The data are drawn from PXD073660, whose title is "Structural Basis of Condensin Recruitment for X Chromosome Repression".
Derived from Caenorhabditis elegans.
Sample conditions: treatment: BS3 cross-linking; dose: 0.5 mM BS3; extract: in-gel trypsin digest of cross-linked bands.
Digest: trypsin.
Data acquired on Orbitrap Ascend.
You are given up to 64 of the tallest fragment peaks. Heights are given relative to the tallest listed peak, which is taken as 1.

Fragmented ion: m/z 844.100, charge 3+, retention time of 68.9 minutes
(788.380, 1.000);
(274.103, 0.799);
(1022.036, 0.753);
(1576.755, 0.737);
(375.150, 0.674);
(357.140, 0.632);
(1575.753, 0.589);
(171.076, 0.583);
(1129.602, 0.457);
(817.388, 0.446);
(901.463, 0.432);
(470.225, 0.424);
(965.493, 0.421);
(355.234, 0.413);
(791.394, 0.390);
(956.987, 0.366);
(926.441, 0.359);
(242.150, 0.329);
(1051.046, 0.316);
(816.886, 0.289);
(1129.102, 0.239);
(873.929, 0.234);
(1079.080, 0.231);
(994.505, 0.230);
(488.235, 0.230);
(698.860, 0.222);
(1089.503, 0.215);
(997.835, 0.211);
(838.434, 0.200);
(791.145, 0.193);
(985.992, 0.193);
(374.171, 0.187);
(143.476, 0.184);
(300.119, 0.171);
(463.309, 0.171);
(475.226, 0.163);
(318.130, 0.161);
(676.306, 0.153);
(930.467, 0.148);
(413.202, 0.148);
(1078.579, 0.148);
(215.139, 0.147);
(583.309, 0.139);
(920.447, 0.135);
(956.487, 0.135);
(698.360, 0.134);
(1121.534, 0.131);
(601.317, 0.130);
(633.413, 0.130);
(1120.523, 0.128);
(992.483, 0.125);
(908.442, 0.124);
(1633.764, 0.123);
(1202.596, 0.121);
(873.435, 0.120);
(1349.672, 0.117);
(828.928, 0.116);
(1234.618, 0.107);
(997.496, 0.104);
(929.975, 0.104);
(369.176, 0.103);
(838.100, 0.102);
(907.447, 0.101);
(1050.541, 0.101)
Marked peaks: 475.23 y4; 676.31 y6; 926.44 y8; 1089.50 y9; 1202.60 y10; 1575.75 y13; 788.38 y13²⁺; 901.46 y15²⁺; 965.49 y16²⁺; 1022.04 y17²⁺; 1078.58 y18²⁺; 1129.10 y19²⁺; 274.10 b2; 375.15 b3; 488.24 b4; 601.32 b5; 956.49 y16-H2O²⁺; 956.99 y16-NH3²⁺; 357.14 b3-H2O; 470.23 b4-H2O; 583.31 b5-H2O; 838.10 parent-H2O³⁺; 838.43 parent-NH3³⁺; 215.14 internal TI; 242.15 internal IQ; 355.23 internal IIQ; 374.17 internal PEF; 1079.08 y18²⁺ 13C; 1129.60 y19²⁺ 13C; 1576.76 y13 13C
Peptide: (+57.02)-TDTIIQLLPEFLYHLSNGNER (confidence 0.45); else TD(+57.02)TIIQLLPEFLYHLSNGNER (confidence 0.25); else anything else (confidence 0.30)